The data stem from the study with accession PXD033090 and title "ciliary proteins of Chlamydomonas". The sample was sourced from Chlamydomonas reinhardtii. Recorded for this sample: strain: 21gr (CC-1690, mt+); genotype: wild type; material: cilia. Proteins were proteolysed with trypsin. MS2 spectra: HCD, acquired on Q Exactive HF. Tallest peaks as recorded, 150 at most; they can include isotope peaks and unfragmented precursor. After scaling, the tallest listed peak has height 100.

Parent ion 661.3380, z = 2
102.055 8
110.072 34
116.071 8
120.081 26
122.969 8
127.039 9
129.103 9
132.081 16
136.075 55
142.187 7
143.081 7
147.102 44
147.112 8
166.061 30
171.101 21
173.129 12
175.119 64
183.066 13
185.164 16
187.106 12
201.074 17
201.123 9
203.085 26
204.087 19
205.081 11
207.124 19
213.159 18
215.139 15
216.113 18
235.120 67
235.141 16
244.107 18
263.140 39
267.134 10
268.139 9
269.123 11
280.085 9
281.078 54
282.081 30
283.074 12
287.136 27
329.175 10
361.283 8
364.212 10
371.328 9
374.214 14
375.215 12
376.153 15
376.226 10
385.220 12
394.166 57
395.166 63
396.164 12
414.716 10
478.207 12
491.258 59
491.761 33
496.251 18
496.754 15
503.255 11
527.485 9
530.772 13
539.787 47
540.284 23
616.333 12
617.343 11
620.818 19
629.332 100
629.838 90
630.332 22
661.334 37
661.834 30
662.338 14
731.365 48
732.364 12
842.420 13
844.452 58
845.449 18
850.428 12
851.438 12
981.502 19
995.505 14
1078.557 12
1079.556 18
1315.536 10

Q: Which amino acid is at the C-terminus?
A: Arginine, written R.

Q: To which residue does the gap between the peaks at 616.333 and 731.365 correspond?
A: Observed difference: 115.032. Matching residue: aspartate (D). Residue mass: 115.027.

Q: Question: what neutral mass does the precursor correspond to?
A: Neutral mass = 2 × (m/z − 1.00728) = 1320.661 Da.

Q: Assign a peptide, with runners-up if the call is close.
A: GWPHLDLEAQR (secure, 99%)

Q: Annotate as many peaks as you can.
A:
imm(E): 102.055
imm(H): 110.072
y1: 175.119
a2: 216.113
b2: 244.107
y3: 374.214
y8++: 491.258
y8++ iso1: 491.761
y4: 503.255
y9-H2O++: 530.772
y9++: 539.787
y9++ iso1: 540.284
y5: 616.333
prec++: 661.334
prec++ iso1: 661.834
prec++ iso2: 662.338
y6: 731.365
y6 iso1: 732.364
y7: 844.452
y7 iso1: 845.449
y8: 981.502
y9: 1078.557

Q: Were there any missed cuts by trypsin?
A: Zero missed sites.

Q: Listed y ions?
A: y1, y3, y4, y5, y6, y7, y8 and y9.

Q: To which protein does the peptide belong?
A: Uncharacterized protein (CHLRE_16g654800v5, A0A2K3CT47), residues 1781 to 1791.